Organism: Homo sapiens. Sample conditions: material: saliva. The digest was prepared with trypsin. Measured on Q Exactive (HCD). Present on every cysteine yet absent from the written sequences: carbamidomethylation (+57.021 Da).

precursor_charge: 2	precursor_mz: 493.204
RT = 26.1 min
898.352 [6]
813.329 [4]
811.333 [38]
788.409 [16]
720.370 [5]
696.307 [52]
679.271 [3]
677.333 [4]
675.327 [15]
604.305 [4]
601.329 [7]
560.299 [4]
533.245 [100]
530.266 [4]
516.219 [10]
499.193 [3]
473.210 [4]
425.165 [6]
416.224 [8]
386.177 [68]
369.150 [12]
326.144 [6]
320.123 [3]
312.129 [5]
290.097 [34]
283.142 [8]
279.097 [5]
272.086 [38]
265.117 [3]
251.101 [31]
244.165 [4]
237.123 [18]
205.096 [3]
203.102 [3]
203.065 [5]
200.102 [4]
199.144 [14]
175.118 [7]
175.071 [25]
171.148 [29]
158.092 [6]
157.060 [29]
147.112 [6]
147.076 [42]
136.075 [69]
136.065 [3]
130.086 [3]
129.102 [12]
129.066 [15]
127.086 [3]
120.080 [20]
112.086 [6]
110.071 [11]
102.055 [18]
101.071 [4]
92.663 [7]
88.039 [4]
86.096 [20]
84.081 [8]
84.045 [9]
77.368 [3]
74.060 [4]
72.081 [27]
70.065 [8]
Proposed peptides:
1. SSDYFGN(-17.03)GR (moderate, 75%)
Precursor neutral mass: 984.393 Da
Labelled peaks:
175.118  y1+
386.177  y4+
533.245  y5+
696.307  y6+
811.333  y7+
175.071  b2+
290.097  b3+
158.092  y1-NH3+
312.129  y3-NH3+
369.150  y4-NH3+
516.219  y5-NH3+
157.060  b2-H2O+
272.086  b3-H2O+
147.076  a2+
203.065  internal SD
205.096  internal FG
251.101  internal DY-CO
279.097  internal DY
88.039  D immonium
112.086  R-NH3 immonium
120.080  F immonium
136.075  Y immonium